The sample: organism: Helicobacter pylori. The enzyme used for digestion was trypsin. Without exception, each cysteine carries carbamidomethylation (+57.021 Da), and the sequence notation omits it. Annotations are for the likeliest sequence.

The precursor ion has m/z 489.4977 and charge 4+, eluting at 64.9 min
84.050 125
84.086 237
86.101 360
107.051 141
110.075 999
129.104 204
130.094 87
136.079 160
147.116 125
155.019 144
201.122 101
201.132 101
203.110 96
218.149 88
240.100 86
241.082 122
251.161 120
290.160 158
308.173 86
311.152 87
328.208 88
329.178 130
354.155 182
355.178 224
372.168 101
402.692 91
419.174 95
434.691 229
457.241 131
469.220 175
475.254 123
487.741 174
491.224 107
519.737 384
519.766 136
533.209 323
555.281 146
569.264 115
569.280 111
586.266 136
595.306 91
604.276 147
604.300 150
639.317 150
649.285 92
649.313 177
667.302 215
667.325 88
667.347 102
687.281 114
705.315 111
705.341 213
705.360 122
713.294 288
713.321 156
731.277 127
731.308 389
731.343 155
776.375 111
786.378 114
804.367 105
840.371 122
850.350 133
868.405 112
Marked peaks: y2 (218.149), y4 (475.254), y5 (604.300), y6 (705.341), b3 (419.174), b4 (533.209), b6 (731.308), b7++ (434.691), b8++ (491.224), b9++ (519.737), b10++ (569.280), y1-H2O (129.104), y2-NH3 (201.122), y3-NH3 (329.178), y4-H2O (457.241), b6-H2O (713.294), b7-H2O (850.350), b12-H2O++ (667.347), int(HLG) (308.173)
Rank 1: RM(ox)DNPTHLGVITEEQAK
Estimated confidence: very strong, 99%
Modified residues: oxidation on M2
Molecular formula: C81H135N25O29S
Theoretical neutral mass: 1953.9578 Da
Explained intensity: 33%
Stretches of unproven order: R1-D3, P5-T6, E14-Q15, A16-K17